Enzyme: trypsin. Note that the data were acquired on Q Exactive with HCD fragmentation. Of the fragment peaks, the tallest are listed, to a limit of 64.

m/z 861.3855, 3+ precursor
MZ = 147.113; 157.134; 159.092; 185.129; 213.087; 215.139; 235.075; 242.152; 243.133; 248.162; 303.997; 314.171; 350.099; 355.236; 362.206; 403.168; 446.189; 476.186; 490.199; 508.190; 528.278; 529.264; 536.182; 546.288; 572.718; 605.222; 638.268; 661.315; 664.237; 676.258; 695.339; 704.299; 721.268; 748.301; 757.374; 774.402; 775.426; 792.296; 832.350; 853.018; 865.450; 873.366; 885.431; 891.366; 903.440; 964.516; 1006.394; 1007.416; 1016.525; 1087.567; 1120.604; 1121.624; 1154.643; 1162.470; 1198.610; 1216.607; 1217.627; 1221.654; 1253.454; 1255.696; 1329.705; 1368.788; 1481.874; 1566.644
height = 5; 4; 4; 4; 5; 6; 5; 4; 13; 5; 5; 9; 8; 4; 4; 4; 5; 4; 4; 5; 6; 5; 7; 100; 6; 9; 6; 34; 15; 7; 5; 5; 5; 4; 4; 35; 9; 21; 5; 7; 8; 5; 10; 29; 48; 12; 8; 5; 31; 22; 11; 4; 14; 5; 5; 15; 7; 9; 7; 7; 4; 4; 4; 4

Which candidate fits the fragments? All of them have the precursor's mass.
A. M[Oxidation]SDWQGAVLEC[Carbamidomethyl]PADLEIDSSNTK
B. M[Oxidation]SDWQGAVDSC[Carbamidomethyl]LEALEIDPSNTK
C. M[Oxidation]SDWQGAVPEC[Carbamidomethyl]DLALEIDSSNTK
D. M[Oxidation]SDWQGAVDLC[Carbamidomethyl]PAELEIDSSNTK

Select B (M[Oxidation]SDWQGAVDSC[Carbamidomethyl]LEALEIDPSNTK).

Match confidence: 0.99
Ion assignments: 147.113 (y(1)) | 157.134 (int. AL-28) | 159.092 (imm(W)) | 185.129 (int. AL) | 213.087 (int. DP) | 215.139 (int. LE-28) | 235.075 (b(2)) | 243.133 (int. LE) | 248.162 (y(2)) | 314.171 (int. LEA) | 350.099 (b(3)) | 362.206 (y(3)) | 403.168 (int. C[Carbamidomethyl]LE) | 490.199 (int. SC[Carbamidomethyl]LE) | 508.190 (a(4)) | 528.278 (y(5)-18) | 529.264 (y(5)-17) | 536.182 (b(4)) | 546.288 (y(5)) | 661.315 (y(6)) | 664.237 (b(5)) | 721.268 (b(6)) | 757.374 (y(7)-17) | 774.402 (y(7)) | 792.296 (b(7)) | 873.366 (b(8)-18) | 885.431 (y(8)-18) | 891.366 (b(8)) | 903.440 (y(8)) | 1006.394 (b(9)) | 1016.525 (y(9)) | 1087.567 (y(10)) | 1198.610 (y(11)-18) | 1216.607 (y(11)) | 1253.454 (b(11)) | 1329.705 (y(12))